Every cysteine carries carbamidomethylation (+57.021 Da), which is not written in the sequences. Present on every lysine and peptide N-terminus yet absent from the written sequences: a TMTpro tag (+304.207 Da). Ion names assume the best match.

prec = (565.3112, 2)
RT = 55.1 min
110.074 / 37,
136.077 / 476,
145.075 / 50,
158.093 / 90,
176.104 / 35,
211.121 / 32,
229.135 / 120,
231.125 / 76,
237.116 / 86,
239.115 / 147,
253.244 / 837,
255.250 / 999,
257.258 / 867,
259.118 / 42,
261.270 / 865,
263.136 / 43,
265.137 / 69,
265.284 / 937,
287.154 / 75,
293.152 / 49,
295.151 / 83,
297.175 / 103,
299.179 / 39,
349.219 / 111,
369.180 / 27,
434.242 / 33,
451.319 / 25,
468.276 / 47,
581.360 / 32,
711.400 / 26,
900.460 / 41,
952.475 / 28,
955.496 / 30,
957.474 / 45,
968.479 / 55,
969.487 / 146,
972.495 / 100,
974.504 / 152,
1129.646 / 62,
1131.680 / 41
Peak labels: 468.28 (b1 +Y), 581.36 (b2 +L), 955.50 (b6), 158.09 (y1-17), 136.08 (Y immonium)
Rank 1: YLTEGSR - 85%
Theoretical neutral mass: 1128.6100 Da; Precursor error: -1.9 ppm; Intensity explained: 9%; Bond coverage: 3 of 6; Observed mass: 1128.608 Da

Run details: The sample originates from Cricetulus griseus. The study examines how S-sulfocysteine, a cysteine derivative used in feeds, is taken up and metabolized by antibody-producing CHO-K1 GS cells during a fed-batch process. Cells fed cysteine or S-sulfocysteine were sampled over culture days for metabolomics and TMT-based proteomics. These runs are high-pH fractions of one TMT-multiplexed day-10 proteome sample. The protein sample was treated with trypsin for digestion. Run on timsTOF Pro.